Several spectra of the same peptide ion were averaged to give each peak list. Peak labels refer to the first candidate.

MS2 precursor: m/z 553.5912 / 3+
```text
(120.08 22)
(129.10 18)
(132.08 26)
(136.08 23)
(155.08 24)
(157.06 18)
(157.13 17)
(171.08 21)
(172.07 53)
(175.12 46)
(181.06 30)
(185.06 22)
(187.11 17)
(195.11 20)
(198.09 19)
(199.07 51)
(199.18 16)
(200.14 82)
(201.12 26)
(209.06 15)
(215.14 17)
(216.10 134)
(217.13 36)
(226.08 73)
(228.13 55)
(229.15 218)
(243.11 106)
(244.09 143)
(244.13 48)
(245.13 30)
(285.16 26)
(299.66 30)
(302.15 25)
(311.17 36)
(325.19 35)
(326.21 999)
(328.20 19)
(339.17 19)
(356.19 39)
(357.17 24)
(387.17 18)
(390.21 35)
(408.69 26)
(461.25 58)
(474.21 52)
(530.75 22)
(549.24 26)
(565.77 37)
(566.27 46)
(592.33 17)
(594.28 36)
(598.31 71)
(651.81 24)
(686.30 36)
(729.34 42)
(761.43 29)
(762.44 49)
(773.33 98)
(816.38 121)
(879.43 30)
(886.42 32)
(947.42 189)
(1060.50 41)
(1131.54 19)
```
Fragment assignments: 244.09 = b2; 216.10 = a2; 226.08 = b2-H2O; 175.12 = y1; 566.27 = y9++ iso1; 565.77 = y9++; 594.28 = y10++; 686.30 = y5; 549.24 = y4; 120.08 = imm. F; 387.17 = y6++
Matches:
  N(+0.98)QDLGPFISHEMNR: high
  N(+0.98)QLDGPFISHEMNR: very low
The order of two neighbouring residues is in doubt.
Molecular formula: C70H107N21O24S
Calculated mass: 1657.7519 Da
Explained intensity: 16%
Source protein: NADH-quinone oxidoreductase subunit G (nuoG, P33602)
Location: 137-150

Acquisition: Taxonomy: Escherichia coli. Acquired with HCD fragmentation.